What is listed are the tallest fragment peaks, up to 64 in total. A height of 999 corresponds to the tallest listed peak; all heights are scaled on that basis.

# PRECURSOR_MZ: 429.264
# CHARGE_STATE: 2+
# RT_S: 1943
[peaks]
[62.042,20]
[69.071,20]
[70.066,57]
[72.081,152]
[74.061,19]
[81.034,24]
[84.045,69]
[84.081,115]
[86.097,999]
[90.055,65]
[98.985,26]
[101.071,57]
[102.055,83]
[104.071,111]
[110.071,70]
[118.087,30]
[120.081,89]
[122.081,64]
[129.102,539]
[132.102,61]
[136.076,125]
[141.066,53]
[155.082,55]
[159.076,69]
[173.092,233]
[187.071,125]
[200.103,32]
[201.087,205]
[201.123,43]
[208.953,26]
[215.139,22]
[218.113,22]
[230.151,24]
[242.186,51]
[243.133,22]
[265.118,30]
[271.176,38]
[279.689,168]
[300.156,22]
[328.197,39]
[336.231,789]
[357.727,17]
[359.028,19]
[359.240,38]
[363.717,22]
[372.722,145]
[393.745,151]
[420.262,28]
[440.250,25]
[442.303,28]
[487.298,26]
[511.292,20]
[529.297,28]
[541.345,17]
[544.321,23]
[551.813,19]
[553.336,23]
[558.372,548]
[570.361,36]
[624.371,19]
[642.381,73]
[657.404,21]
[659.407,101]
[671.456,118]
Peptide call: ADIKARAL, near certain, 98%
PTMs: none
Bonds covered: 6 of 7
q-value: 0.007
Precursor neutral mass: 856.513 Da
Order not fixed by the main ion series: K4-A5
Peaks accounted for: 84.08: K-NH3 immonium, 86.10: L/I immonium, 132.10: y1, 159.08: a2, 187.07: b2, 242.19: internal IK, 271.18: y5-NH3 2+, 279.69: y5 2+, 300.16: b3, 328.20: b6 2+, 336.23: y6 2+, 359.24: y3, 363.72: b7 2+, 393.75: y7 2+, 420.26: parent-H2O 2+, 541.35: y5-NH3, 558.37: y5, 671.46: y6

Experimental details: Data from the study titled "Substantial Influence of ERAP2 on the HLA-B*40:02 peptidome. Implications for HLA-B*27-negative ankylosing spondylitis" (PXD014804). The sample was taken from Homo sapiens. Sample conditions: strain: HMy2.C1R transfected with HLA-B*40:02; material: B lymphoblastoid cells; extract: HLA class I-bound peptides (W6/32 immunoaffinity, acid elution). Measurement was carried out with no protease digestion. Spectra were recorded on Q Exactive using HCD fragmentation.